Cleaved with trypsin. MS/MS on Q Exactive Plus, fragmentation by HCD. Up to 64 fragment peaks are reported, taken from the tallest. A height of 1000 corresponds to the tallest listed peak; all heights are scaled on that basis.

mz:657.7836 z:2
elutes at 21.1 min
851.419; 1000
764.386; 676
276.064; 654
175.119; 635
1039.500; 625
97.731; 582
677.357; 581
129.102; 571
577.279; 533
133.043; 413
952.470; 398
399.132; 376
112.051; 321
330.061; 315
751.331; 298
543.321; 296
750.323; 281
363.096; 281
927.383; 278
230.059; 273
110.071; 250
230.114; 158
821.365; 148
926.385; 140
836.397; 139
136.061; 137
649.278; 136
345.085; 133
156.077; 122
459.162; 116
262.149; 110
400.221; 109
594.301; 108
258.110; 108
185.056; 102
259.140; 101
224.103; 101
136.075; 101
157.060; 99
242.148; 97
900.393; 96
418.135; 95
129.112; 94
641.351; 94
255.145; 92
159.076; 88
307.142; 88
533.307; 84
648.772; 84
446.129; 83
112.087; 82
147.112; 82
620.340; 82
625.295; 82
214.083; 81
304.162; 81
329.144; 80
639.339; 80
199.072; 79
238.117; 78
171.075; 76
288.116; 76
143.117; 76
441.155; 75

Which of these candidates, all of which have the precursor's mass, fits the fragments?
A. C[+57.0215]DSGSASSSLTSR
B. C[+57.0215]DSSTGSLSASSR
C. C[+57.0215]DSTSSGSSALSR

Candidate C: C[+57.0215]DSTSSGSSALSR. Totals of matched b and y ions: 6 for A, 8 for B and 11 for C.

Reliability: almost certain
Fragment matches: 175.119 (y1+), 262.149 (y2+), 533.307 (y5+), 620.340 (y6+), 677.357 (y7+), 764.386 (y8+), 851.419 (y9+), 952.470 (y10+), 1039.500 (y11+), 276.064 (b2+), 363.096 (b3+), 345.085 (b3-H2O+), 446.129 (b4-H2O+), 133.043 (a1+), 648.772 (parent-H2O++), 159.076 (SA internal), 112.087 (immonium R-NH3), 129.112 (immonium R)